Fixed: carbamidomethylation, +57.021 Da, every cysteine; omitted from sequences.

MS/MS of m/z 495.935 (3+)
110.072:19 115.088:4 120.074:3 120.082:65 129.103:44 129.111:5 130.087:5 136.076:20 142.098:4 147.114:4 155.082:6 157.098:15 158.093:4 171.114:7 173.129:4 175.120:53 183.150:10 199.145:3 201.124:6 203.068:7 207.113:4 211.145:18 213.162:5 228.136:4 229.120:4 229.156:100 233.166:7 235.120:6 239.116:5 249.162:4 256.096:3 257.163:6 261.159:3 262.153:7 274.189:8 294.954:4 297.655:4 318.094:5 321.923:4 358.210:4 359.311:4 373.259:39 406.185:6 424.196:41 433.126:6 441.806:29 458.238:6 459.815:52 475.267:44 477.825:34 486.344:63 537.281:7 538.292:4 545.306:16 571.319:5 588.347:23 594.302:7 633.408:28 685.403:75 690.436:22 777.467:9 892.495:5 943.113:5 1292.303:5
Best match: HTANLGDSGFLVVR (firm)
PTMs: none; Elemental formula: C65H104N20O20; Calculated mass: 1484.7736 Da; From protein: Protein phosphatase PTC7 homolog (PPTC7, Q8NI37); Location: 152-165; Observed mass: 1484.783 Da; Residues the ladder does not order: H1-T2, A3-N4
Fragment assignments: 110.072 imm(H), 120.082 imm(F), 158.093 y1-NH3, 171.114 int LG, 175.120 y1, 199.145 int VV, 203.068 int DS, 213.162 int LV, 228.136 int NL, 233.166 int FL-CO, 239.116 b2, 257.163 y2-NH3, 261.159 int FL, 274.189 y2, 297.655 b6++, 373.259 y3, 406.185 b4-H2O, 424.196 b4, 475.267 y9++, 486.344 y4, 537.281 b5, 594.302 b6, 633.408 y5, 690.436 y6, 777.467 y7, 892.495 y8

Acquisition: Source species: Homo sapiens. Peptides were fragmented with HCD.